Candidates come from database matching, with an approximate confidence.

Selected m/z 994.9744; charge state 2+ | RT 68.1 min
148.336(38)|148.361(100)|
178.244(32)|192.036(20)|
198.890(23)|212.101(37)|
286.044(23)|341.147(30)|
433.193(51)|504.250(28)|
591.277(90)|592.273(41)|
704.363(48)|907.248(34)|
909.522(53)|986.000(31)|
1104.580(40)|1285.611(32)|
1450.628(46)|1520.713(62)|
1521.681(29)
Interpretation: PNEKADDDSVTIISAGNDK
P(correct): 0.90
Modified residues: none
Molecular formula: C81H133N23O35
Monoisotopic mass: 1987.9334 Da
Precursor mass error: +0.4 ppm
Matched intensity: 41%
Precursor neutral mass: 1987.934 Da
Cleavage: one end was not made by the enzyme
Order not fixed by the main ion series: P1-N2, A5-D8, S9-I12, A15-K19
Identified fragments: y5 (504.250), y6 (591.277), y7 (704.363), y11 (1104.580), y15 (1520.713), b2 (212.101), b3 (341.147), b12 (1285.611)

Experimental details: Sample details: organism: Saccharomyces cerevisiae. enzyme=trypsin. Fragmentation was carried out by HCD.